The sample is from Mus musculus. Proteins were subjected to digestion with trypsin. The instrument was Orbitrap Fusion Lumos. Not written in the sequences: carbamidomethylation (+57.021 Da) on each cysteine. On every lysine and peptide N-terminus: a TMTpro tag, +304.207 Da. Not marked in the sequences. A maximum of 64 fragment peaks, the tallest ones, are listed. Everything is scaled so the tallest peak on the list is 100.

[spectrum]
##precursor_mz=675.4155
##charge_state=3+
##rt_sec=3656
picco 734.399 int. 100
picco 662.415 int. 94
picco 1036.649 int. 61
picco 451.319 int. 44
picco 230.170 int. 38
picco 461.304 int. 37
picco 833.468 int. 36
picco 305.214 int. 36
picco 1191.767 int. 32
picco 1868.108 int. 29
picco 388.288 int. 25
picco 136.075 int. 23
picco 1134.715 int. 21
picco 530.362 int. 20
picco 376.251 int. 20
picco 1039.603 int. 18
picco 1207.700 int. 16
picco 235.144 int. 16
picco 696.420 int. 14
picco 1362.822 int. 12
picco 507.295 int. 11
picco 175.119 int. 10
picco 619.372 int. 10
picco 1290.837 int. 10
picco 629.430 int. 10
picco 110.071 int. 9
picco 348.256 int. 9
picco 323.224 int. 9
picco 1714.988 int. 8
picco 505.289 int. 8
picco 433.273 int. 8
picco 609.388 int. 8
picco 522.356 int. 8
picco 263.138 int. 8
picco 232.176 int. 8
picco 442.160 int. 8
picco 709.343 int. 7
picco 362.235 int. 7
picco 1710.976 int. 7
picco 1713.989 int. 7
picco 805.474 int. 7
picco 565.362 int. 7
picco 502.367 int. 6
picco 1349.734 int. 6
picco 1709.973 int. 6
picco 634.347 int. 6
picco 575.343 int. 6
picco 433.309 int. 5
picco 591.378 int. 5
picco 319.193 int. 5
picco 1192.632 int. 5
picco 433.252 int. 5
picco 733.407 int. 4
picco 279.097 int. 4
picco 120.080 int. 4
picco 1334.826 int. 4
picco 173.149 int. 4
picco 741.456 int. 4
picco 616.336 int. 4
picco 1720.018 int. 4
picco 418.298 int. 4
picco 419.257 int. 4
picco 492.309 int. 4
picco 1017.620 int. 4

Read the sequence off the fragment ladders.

For precursor m/z 675.4155 and charge 3+: neutral mass 2023.225 Da.

y-ion series, C-terminus onward, starting at 19.018 (water plus a proton):
y1 451.319: +432.301 = K(+304.21)
y2 565.362: +114.043 = N
y3 662.415: +97.053 = P
y5 1191.767: +529.352 = a gap that fits K(+304.21) + P (order open)
y6 1290.837: +99.070 = V
End of the y ladder to MH+: 733.39 = unidentified residues

Reading the b ions from the N-terminus, with a proton (1.007) as the start:
b1 376.251: +375.244 = A with the terminal +304.21
b2 433.273: +57.022 = G
b(n) 619.372: +186.099 = a gap that fits W, or S + V (order open)
b(n) 734.399: +115.027 = D
b(n) 833.468: +99.069 = V
b(n) 1362.822: +529.354 = a gap that fits K(+304.21) + P (order open)
Spacing between the final b ion and MH+ minus water: 643.40 = unidentified residues

Together the steps give AG<gap 186.099>DV<gap 529.354>PNK, with each open stretch written as its mass.

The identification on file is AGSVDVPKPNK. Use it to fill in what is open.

186.099: SV, 186.100 by calculation
529.354: PK(+304.21), 529.355 by calculation
The whole peptide comes to 2023.225 Da, against 2023.225 measured.

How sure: confident
Annotated peaks: 305.214 (tag ion) | 348.256 (a1) | 376.251 (b1) | 433.273 (b2) | 433.309 (y1-H2O) | 451.319 (y1) | 492.309 (a3) | 565.362 (y2) | 591.378 (a4) | 619.372 (b4) | 629.430 (VPK internal) | 662.415 (y3) | 734.399 (b5) | 741.456 (PKPN internal) | 805.474 (a6) | 833.468 (b6) | 1191.767 (y5) | 1290.837 (y6) | 1334.826 (a8) | 1362.822 (b8)